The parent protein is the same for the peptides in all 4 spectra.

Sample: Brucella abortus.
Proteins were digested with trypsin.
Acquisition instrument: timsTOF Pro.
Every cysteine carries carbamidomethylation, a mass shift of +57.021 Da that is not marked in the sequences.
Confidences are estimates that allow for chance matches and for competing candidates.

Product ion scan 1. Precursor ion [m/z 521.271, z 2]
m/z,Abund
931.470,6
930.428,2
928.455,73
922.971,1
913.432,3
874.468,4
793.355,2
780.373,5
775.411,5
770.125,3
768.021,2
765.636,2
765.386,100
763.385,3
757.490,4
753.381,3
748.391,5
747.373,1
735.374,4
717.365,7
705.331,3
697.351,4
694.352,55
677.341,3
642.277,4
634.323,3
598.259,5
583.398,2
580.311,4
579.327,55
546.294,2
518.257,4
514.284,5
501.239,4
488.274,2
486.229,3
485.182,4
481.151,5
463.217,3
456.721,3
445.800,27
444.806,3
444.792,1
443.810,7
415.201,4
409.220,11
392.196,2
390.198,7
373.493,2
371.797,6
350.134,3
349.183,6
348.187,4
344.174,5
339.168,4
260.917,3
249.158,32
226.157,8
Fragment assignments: 409.220 is y3, 579.327 is y5, 694.352 is y6, 765.386 is y7, 928.455 is y8, 348.187 is b3, 463.217 is b4, 392.196 is y3-NH3, 339.168 is y6-NH3++, 747.373 is y7-H2O, 249.158 is a2, 350.134 is internal YAD
Peptide: IYADGLFSR
Probability correct: 99%

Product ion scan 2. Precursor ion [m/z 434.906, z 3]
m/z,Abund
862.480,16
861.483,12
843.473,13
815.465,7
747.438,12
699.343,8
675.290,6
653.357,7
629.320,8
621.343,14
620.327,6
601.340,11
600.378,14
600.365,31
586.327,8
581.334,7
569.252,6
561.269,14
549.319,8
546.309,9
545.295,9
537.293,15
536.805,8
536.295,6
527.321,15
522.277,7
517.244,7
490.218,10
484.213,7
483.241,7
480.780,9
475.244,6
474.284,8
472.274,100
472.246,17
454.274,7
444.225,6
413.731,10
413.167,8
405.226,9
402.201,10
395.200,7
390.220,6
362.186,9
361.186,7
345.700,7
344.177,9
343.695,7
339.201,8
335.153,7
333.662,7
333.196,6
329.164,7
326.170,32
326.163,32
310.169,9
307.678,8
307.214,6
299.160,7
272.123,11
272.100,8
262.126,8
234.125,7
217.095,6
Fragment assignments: 472.274 is y4, 600.378 is y5, 747.438 is y6, 861.483 is y7, 480.780 is y8++, 545.295 is y9++, 454.274 is y4-H2O, 843.473 is y7-H2O, 536.295 is y9-H2O++, 272.123 is internal AAE, 326.170 is internal PVE, 361.186 is internal VNF
Peptide: AAAEVNFKPVEK
Probability correct: 99%

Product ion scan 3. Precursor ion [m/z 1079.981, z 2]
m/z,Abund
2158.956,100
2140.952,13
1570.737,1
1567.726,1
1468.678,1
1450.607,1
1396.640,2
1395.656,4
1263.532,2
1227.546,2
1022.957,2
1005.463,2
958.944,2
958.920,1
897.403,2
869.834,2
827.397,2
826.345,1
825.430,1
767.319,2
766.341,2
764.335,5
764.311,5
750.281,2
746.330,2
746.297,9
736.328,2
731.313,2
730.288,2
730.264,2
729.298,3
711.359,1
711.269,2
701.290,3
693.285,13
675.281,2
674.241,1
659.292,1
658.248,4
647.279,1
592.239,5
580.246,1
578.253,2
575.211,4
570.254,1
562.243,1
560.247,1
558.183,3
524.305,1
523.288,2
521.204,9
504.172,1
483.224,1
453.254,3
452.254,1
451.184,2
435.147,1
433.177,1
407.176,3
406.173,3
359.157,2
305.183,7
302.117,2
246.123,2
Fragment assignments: 305.183 is y3, 452.254 is y4, 523.288 is y5, 711.359 is y7, 1227.546 is y12, 1395.656 is y14, 1567.726 is y16, 958.920 is y19++, 1022.957 is y20++, 406.173 is b3, 521.204 is b4, 592.239 is b5, 693.285 is b6, 764.311 is b7, 562.243 is y11-NH3++, 504.172 is b4-NH3, 575.211 is b5-NH3, 675.281 is b6-H2O, 746.297 is b7-H2O, 736.328 is a7, 2158.956 is parent, 359.157 is internal DATA, 451.184 is internal YDAT, 570.254 is internal PASNEA
Peptide: NQYDATAPASNEADSTAFTGK
Probability correct: 99%

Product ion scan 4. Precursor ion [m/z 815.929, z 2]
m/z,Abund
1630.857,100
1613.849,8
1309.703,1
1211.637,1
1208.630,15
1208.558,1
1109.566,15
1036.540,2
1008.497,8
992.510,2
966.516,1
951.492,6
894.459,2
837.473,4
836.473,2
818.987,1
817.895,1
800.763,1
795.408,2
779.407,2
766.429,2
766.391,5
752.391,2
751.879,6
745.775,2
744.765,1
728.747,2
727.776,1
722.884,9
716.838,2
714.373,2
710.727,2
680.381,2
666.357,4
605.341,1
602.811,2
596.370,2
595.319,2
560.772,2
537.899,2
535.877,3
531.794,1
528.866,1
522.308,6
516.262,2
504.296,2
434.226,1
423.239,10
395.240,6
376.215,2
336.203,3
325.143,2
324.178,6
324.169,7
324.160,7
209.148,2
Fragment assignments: 595.319 is y4, 666.357 is y5, 795.408 is y6, 894.459 is y7, 951.492 is y8, 1008.497 is y9, 1109.566 is y10, 1208.630 is y11, 722.884 is y13++, 766.391 is y14++, 324.169 is b3, 423.239 is b4, 522.308 is b5, 680.381 is b7, 836.473 is b9, 1036.540 is b11, 714.373 is y13-NH3++, 504.296 is b5-H2O, 605.341 is b6-H2O, 395.240 is a4, 1630.857 is parent, 336.203 is internal HVV
Peptide: VSHVVTGGVEAYREK
Probability correct: 99%

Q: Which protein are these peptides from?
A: Heme transporter BhuA (BruAb1_1345, Q57CF7).

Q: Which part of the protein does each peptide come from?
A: IYADGLFSR (248-256), NQYDATAPASNEADSTAFTGK (259-279), VSHVVTGGVEAYREK (336-350), AAAEVNFKPVEK (533-544).

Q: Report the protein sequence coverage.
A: A total of 57 of 620 residues (9%).